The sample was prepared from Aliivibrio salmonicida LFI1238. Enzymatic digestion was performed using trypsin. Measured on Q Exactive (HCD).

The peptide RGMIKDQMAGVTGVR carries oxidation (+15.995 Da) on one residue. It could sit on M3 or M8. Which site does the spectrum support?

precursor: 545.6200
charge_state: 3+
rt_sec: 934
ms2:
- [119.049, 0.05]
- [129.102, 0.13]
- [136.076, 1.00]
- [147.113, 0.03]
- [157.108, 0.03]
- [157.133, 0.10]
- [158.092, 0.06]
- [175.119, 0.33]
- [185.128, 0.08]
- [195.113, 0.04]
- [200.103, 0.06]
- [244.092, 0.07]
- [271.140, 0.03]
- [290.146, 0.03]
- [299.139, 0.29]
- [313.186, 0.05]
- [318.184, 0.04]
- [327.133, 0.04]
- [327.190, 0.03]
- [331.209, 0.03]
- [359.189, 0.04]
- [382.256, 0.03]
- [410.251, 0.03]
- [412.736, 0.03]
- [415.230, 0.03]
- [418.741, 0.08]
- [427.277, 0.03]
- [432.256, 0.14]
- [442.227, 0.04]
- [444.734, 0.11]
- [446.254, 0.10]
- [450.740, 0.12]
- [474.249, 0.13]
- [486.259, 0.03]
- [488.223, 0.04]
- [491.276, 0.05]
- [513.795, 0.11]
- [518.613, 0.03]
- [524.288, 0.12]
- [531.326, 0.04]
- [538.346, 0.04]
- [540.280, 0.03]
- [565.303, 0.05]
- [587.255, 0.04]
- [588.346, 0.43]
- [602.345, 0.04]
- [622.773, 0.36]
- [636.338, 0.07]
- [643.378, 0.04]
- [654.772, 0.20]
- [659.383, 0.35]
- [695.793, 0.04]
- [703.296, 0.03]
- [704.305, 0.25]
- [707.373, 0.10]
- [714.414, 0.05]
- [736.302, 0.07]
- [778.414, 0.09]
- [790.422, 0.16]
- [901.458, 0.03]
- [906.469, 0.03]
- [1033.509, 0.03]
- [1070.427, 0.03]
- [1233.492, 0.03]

Placement on M3 fits b6^2 at 359.189, b4 at 474.249 and y8 at 790.422; placement on M8 does not. The answer is M3, corresponding to RGM(ox)IKDQMAGVTGVR.

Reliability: 99%
What each peak is:
mz,ion
157.108,y1-18
158.092,y1-17
175.119,y1
331.209,y3
359.189,b6^2
410.251,b4-64
415.230,y4-17
432.256,y4
446.254,a4
450.740,y9-18^2
474.249,b4
524.288,p-64^3
531.326,y5
538.346,b5-64
588.346,y6
602.345,b5
659.383,y7
790.422,y8
901.458,y9-17
1033.509,y10
Probably co-isolated: IAQAAAAM(ox)LSK (2+), giving y1 147.113, b2 185.128, b3 313.186, y5 565.303, y6 636.338, y7 707.373, y8 778.414, y9 906.469